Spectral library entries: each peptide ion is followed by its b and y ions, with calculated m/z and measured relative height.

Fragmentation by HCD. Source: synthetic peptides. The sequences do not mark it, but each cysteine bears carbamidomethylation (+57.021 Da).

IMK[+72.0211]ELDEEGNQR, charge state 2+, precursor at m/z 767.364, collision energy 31
175.119 (100) [y1],
245.132 (33) [b2],
303.178 (6) [y2],
417.220 (23) [y3],
424.181 (3) [y7++],
445.248 (55) [b3],
466.226 (9) [b7++],
474.242 (58) [y4],
603.284 (27) [y5],
645.302 (13) [y10++],
680.308 (16) [b11++],
710.822 (3) [y11++],
732.327 (57) [y6],
802.401 (7) [b6],
847.354 (58) [y7],
960.438 (91) [y8],
1060.487 (2) [b8],
1089.481 (78) [y9],
1289.597 (54) [y10]

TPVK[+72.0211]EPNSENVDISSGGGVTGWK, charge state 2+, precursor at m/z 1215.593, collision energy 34
147.113 (23) [y1],
199.108 (69) [b2],
298.176 (73) [b3],
333.192 (24) [y2],
390.214 (38) [y3],
491.261 (69) [y4],
498.292 (92) [b4],
627.335 (84) [b5],
647.351 (23) [y6],
704.373 (16) [y7],
761.394 (37) [y8],
848.426 (45) [y9],
935.458 (100) [y10],
1048.542 (46) [y11],
1163.569 (42) [y12],
1262.638 (11) [y13],
1376.680 (23) [y14],
1592.755 (13) [y16],
1803.851 (28) [y18]

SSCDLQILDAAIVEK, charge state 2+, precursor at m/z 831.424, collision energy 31
147.113 (70) [y1],
175.071 (27) [b2],
276.155 (35) [y2],
335.102 (13) [b3],
375.224 (74) [y3],
450.129 (100) [b4],
488.308 (40) [y4],
559.345 (25) [y5],
563.213 (34) [b5],
630.382 (32) [y6],
691.272 (21) [b6],
745.409 (67) [y7],
804.356 (17) [b7],
858.493 (93) [y8],
917.440 (1) [b8],
971.577 (95) [y9],
1099.636 (56) [y10],
1103.504 (3) [b10],
1174.541 (4) [b11],
1212.720 (16) [y11],
1327.747 (15) [y12],
1487.777 (3) [y13]

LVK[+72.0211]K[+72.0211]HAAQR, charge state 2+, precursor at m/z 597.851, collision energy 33
175.119 (17) [y1],
213.160 (17) [b2],
374.215 (15) [y3],
445.252 (39) [y4],
491.775 (100) [y7++],
541.309 (46) [y8++],
582.311 (78) [y5],
782.427 (45) [y6],
982.543 (68) [y7]

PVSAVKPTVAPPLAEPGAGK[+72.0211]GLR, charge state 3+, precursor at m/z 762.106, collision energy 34
175.119 (7) [y1],
197.128 (13) [b2],
284.160 (5) [b3],
288.203 (1) [y2],
345.224 (3) [y3],
355.198 (14) [b4],
414.240 (33) [y8++],
454.266 (12) [b5],
524.313 (12) [b11++],
545.341 (2) [y4],
572.840 (3) [b12++],
582.361 (5) [b6],
602.362 (6) [y5],
619.349 (5) [y12++],
629.382 (4) [b13++],
667.875 (46) [y13++],
673.399 (4) [y6],
679.414 (3) [b7],
730.421 (12) [y7],
827.473 (100) [y8],
879.530 (5) [b9],
950.567 (31) [b10],
956.516 (19) [y9],
1027.553 (27) [y10],
1044.594 (2) [y21++],
1047.620 (1) [b11],
1140.637 (8) [y11],
1237.690 (27) [y12],
1334.743 (13) [y13],
1457.836 (4) [b15],
1702.949 (3) [y17]

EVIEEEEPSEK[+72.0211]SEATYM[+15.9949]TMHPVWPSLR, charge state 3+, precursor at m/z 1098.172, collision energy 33
175.119 (51) [y1],
229.118 (41) [b2],
288.203 (12) [y2],
342.202 (23) [b3],
472.288 (76) [y4],
658.367 (39) [y5],
854.488 (100) [y7],
991.547 (18) [y8],
1061.508 (32) [y17++],
1218.072 (39) [y20++]

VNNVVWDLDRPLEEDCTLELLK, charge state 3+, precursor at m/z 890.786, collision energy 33
147.113 (20) [y1],
187.144 (2) [y3++],
214.119 (75) [b2],
260.197 (26) [y2],
328.162 (100) [b3],
373.281 (20) [y3],
427.230 (35) [b4],
502.324 (13) [y4],
526.298 (6) [b5],
615.408 (4) [y5],
712.378 (1) [b6],
716.455 (3) [y6],
730.371 (2) [y12++],
808.422 (13) [y13++],
827.405 (1) [b7],
865.935 (6) [y14++],
876.486 (10) [y7],
922.477 (16) [y15++],
979.991 (23) [y16++],
991.513 (3) [y8],
1073.030 (58) [y17++],
1120.555 (5) [y9],
1122.564 (62) [y18++],
1172.099 (11) [y19++],
1229.120 (13) [y20++],
1249.598 (2) [y10],
1286.142 (3) [y21++],
1459.735 (9) [y12]

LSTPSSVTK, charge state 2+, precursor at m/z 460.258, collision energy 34
147.113 (22) [y1],
201.123 (18) [b2],
248.160 (19) [y2],
309.676 (48) [y6++],
347.229 (15) [y3],
360.200 (6) [y7++],
434.261 (14) [y4],
486.256 (4) [b5],
521.293 (25) [y5],
618.346 (100) [y6],
719.393 (31) [y7],
806.425 (37) [y8]

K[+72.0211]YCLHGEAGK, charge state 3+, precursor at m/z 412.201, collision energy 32
147.113 (82) [y1],
204.134 (43) [y2],
275.171 (64) [y3],
299.651 (65) [y6++],
356.193 (39) [y7++],
364.187 (34) [b2],
416.195 (21) [b6++],
461.235 (100) [y5],
517.740 (3) [y9++],
544.745 (17) [b9++],
598.294 (65) [y6],
637.301 (22) [b4],
711.378 (45) [y7],
831.382 (4) [b6],
1088.483 (2) [b9]

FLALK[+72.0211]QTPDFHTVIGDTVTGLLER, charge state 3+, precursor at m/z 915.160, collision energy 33
175.119 (74) [y1],
261.160 (100) [b2],
304.162 (11) [y2],
332.197 (86) [b3],
587.351 (18) [y5],
688.399 (19) [y6],
888.515 (54) [y8],
935.489 (36) [y17++],
1060.563 (100) [y10],
1150.100 (19) [y20++],
1173.647 (100) [y11],
1233.651 (15) [b10],
1272.716 (34) [y12],
1373.763 (33) [y13],
1510.822 (19) [y14]

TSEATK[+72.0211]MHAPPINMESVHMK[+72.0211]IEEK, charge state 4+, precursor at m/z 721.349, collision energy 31
147.113 (81) [y1],
189.087 (100) [b2],
240.138 (1) [y5+++],
276.155 (32) [y2],
318.130 (26) [b3],
389.167 (5) [b4],
405.198 (12) [y3],
446.224 (1) [b12+++],
479.719 (7) [b8++],
484.238 (6) [b13+++],
493.752 (25) [y7++],
516.246 (2) [y12+++],
586.803 (2) [y9++],
612.290 (1) [b11++],
618.643 (50) [y15+++],
651.324 (2) [y10++],
668.832 (8) [b12++],
716.844 (7) [y11++],
718.398 (14) [y5],
773.866 (26) [y12++],
791.374 (15) [b14++],
798.394 (14) [y19+++],
821.371 (1) [b7],
830.408 (4) [y13++],
832.076 (21) [y20+++],
855.755 (36) [y21+++],
855.895 (2) [b15++],
878.934 (8) [y14++],
898.769 (41) [y22+++],
927.460 (94) [y15++],
927.780 (22) [y23+++],
962.979 (17) [y16++],
986.498 (18) [y7],
1029.467 (8) [b9],
1085.566 (13) [y8],
1172.598 (17) [y9],
1239.595 (4) [b21++],
1247.611 (1) [y20++],
1283.129 (5) [y21++],
1301.641 (6) [y10],
1336.657 (3) [b12],
1432.681 (4) [y11],
1546.724 (1) [y12]

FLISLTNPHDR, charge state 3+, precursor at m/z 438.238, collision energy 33
175.119 (49) [y1],
214.106 (4) [y3++],
261.160 (32) [b2],
262.632 (17) [y4++],
290.146 (13) [y2],
319.654 (9) [y5++],
370.178 (9) [y6++],
426.720 (6) [y7++],
427.205 (9) [y3],
470.236 (6) [y8++],
524.258 (100) [y4],
638.300 (37) [y5],
739.348 (73) [y6],
852.432 (24) [y7],
939.464 (51) [y8]

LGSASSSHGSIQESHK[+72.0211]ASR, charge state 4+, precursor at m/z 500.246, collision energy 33
171.113 (44) [b2],
175.119 (21) [y1],
258.145 (9) [b3],
262.151 (8) [y2],
333.188 (43) [y3],
335.685 (47) [y5++],
379.201 (57) [y6++],
443.723 (12) [y7++],
470.236 (26) [y12+++],
499.246 (27) [y13+++],
528.257 (17) [y14+++],
533.304 (68) [y4],
557.268 (52) [y15+++],
580.947 (34) [y16+++],
609.958 (53) [y17+++],
628.965 (100) [y18+++],
636.321 (68) [y11++],
670.363 (54) [y5],
704.850 (39) [y12++],
748.366 (35) [y13++],
757.395 (55) [y6],
791.882 (30) [y14++],
835.398 (56) [y15++],
870.917 (21) [y16++],
886.438 (58) [y7],
1014.496 (31) [y8],
1127.580 (13) [y9],
1214.612 (13) [y10],
1271.634 (23) [y11]

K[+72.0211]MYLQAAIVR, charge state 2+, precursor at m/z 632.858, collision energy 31
175.119 (44) [y1],
274.187 (9) [y2],
332.164 (32) [b2],
385.748 (1) [y7++],
387.271 (10) [y3],
458.309 (12) [y4],
495.227 (35) [b3],
529.346 (18) [y5],
545.802 (1) [b9++],
608.311 (3) [b4],
657.404 (44) [y6],
770.488 (45) [y7],
807.407 (1) [b6],
878.444 (1) [b7],
933.552 (100) [y8],
1064.592 (20) [y9],
1090.597 (1) [b9]